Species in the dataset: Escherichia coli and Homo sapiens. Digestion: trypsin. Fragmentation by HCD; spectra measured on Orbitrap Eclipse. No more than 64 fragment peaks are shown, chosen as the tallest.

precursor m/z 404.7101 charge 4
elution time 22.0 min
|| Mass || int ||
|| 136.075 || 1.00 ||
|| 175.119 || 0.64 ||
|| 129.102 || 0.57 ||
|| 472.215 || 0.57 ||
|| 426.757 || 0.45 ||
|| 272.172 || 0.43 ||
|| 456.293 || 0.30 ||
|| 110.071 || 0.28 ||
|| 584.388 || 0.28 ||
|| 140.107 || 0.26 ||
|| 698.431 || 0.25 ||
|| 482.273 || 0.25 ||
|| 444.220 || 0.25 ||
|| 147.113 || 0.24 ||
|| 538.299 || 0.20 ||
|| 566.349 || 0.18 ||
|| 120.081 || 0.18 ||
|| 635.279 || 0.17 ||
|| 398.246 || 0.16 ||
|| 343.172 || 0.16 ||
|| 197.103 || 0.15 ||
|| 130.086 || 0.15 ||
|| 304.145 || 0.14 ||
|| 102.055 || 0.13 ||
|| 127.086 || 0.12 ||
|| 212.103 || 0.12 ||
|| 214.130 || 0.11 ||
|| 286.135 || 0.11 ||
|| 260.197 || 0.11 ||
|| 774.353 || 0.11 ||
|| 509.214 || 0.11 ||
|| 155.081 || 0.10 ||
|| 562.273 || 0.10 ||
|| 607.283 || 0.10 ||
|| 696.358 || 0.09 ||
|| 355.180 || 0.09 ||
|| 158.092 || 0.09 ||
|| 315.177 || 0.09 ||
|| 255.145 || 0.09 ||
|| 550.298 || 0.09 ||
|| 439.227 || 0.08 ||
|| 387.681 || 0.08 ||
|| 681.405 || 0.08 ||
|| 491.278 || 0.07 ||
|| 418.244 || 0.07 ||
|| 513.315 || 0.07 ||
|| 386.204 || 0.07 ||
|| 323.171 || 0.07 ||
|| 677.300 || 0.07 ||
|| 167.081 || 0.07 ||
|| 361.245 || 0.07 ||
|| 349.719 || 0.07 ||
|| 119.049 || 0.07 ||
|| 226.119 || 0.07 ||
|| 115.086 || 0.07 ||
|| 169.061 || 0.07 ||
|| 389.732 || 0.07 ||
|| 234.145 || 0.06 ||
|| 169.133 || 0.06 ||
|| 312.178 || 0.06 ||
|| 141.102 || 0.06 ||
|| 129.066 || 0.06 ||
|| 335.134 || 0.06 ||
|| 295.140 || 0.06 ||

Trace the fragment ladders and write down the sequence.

Given a precursor m/z of 404.7101 and a charge of 4+, the neutral mass equals 1614.811 Da.

y ladder from the C-terminus, baseline water + proton = 19.018:
y1 175.119: +156.101 = R
y2 272.172: +97.053 = P
y ion 456.293: +184.121 = tentatively A + L/I, order unknown
y ion 584.388: +128.095 = K
y ion 698.431: +114.043 = N
MH+ minus the last y ion: 917.39 = a gap that this step does not resolve

b ladder as read from the N-terminus, with a proton (1.007) as the base:
b2 214.130: +213.123 = tentatively G + R, or N + V, order unknown
b3 343.172: +129.042 = E
b4 472.215: +129.043 = E
b5 635.279: +163.064 = Y

The complement of y 698.431 lies 283.12 from b 635.279: tentatively P + W, order unknown

Partial sequence: <213.123>EEY<283.12>NK<184.121>PR.

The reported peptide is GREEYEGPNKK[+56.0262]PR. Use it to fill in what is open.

213.123 = GR (calculated 213.123)
283.12 = EGP (calculated 283.117)
184.121 = K[+56.0262] (calculated 184.121)
The whole peptide comes to 1614.811 Da, against 1614.811 measured.

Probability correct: 85%
What each peak is: 102.055 (Imm-E), 127.086 (int. GP-CO), 136.075 (Imm-Y), 155.081 (int. GP), 158.092 (y1-NH3), 175.119 (y1), 197.103 (b2-NH3), 212.103 (int. PN), 214.130 (b2), 255.145 (y2-NH3), 272.172 (y2), 315.177 (a3), 343.172 (b3), 349.719 (y5 2+), 389.732 (y6-NH3 2+), 398.246 (y6 2+), 418.244 (y7-NH3 2+), 426.757 (y7 2+), 444.220 (a4), 456.293 (y3), 472.215 (b4), 482.273 (y8-H2O 2+), 491.278 (y8 2+), 584.388 (y4), 607.283 (a5), 635.279 (b5), 681.405 (y5-NH3), 698.431 (y5)